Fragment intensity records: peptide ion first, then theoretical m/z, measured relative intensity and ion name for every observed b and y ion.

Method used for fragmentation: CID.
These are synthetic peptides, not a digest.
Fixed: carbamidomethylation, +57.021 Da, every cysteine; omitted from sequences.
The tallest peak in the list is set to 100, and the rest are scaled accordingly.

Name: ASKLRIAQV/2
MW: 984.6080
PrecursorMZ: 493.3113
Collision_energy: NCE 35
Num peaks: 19
159.08 3 b2
200.63 7 b4^2
246.14 10 y2
287.17 4 b3
317.18 4 y3
335.22 2 b6^2
370.74 5 b7^2
400.26 17 b4
414.28 71 y7^2
430.27 4 y4
434.77 100 b8^2
457.79 32 y8^2
556.36 18 b5
586.37 37 y5
669.44 22 b6
699.45 64 y6
740.48 47 b7
827.55 9 y7
868.54 8 b8

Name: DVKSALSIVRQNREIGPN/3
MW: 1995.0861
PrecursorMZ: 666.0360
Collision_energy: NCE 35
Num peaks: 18
430.23 2 b4
501.27 1 b5
535.32 1 b10^2
591.82 2 y10^2
599.35 4 b11^2
614.35 1 b6
648.36 4 y11^2
656.37 3 b12^2
691.88 5 y12^2
748.42 6 y13^2
783.94 11 y14^2
798.94 2 b14^2
799.41 1 y7
827.46 100 y15^2
855.49 2 b15^2
884.00 4 b16^2
891.50 25 y16^2
932.52 2 b17^2

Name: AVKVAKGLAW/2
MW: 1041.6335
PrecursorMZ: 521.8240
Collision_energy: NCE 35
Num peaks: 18
171.11 3 b2
205.10 13 y1
276.13 12 y2
299.21 7 b3
327.72 1 b7^2
398.28 27 b4
419.78 4 b9^2
436.77 100 y8^2
446.24 3 y4
469.31 13 b5
486.31 6 y9^2
574.33 10 y5
597.41 7 b6
645.37 51 y6
744.44 58 y7
767.51 16 b8
838.55 24 b9
872.54 18 y8

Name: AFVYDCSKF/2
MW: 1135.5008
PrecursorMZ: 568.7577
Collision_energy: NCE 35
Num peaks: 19
166.09 13 y1
219.11 48 b2
294.18 4 y2
318.18 37 b3
328.64 1 y5^2
381.21 4 y3
410.17 2 y6^2
459.70 30 y7^2
481.24 18 b4
486.22 32 b8^2
533.24 11 y8^2
541.24 29 y4
596.27 11 b5
656.27 30 y5
756.30 8 b6
819.33 100 y6
843.33 19 b7
918.40 75 y7
971.43 89 b8

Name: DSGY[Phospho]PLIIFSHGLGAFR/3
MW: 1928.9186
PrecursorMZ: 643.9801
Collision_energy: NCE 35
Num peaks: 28
203.07 1 b2
260.09 2 b3
379.21 4 y7^2
393.22 1 y3
422.72 5 y8^2
450.25 6 y4
496.26 25 y9^2
503.12 27 b4
552.80 45 y10^2
563.33 2 y5
600.17 5 b5
609.34 24 y11^2
620.35 14 y6
665.89 3 y12^2
684.31 2 b12^2
713.25 2 b6
714.41 100 y13^2
740.85 2 b13^2
757.41 2 y7
804.88 1 b15^2
826.34 5 b7
835.93 26 y14^2
844.44 3 y8
864.44 57 y15^2
878.41 2 b16^2
939.42 4 b8
991.51 2 y9
1104.59 1 y10

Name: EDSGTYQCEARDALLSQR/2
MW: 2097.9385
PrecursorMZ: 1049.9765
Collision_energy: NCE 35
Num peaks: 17
390.21 2 y3
503.29 2 y4
515.29 2 y9^2
616.38 1 y5
687.41 16 y6
802.44 2 y7
805.39 2 y13^2
855.92 2 y14^2
898.89 2 b16^2
927.94 100 y16^2
941.33 2 b8
962.92 2 b17^2
985.46 11 y17^2
1029.58 10 y9
1412.54 13 b12
1709.74 2 b15
1924.83 1 b17

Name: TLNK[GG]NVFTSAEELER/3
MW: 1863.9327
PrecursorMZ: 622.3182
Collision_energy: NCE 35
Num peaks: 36
215.14 12 b2
286.16 1 b4^2
304.16 18 y2
329.18 3 b3
338.17 2 y5^2
343.19 1 b5^2
373.69 3 y6^2
392.72 5 b6^2
417.25 26 y3
466.25 22 b7^2
467.73 28 y8^2
516.78 18 b8^2
541.26 26 y9^2
546.29 34 y4
560.29 18 b9^2
571.32 7 b4
590.80 7 y10^2
595.81 32 b10^2
647.82 5 y11^2
660.33 21 b11^2
675.33 75 y5
685.36 5 b5
724.85 23 b12^2
746.37 38 y6
768.89 7 y12^2
781.40 25 b13^2
784.43 25 b6
825.91 100 y13^2
833.40 46 y7
845.92 10 b14^2
882.45 1 y14^2
931.50 14 b7
934.45 33 y8
1032.55 5 b8
1081.52 8 y9
1190.62 2 b10

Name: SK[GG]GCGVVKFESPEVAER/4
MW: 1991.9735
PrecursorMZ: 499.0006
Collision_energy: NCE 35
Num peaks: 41
175.12 3 y1
188.10 1 y3^2
237.64 19 y4^2
304.16 14 y2
330.18 2 b2
350.68 79 y6^2
352.16 14 b6^2
375.20 83 y3
387.20 3 b3
394.20 5 y7^2
397.87 2 y10^3
401.70 4 b7^2
402.87 2 b10^3
431.88 7 b11^3
458.72 8 y8^2
463.92 2 y12^3
464.23 8 b12^3
465.74 3 b8^2
474.27 76 y4
482.92 7 y13^3
507.25 20 b13^3
532.26 1 y9^2
539.28 2 b9^2
540.27 23 b14^3
547.23 2 b4
555.28 2 y15^3
563.95 16 b15^3
596.30 5 y10^2
603.31 37 y5
604.25 25 b5
606.96 2 b16^3
645.84 14 y11^2
647.32 100 b11^2
695.37 2 y12^2
700.36 5 y6
703.32 6 b6
760.36 81 b13^2
802.39 2 b7
803.90 1 y14^2
809.90 3 b14^2
832.41 1 y15^2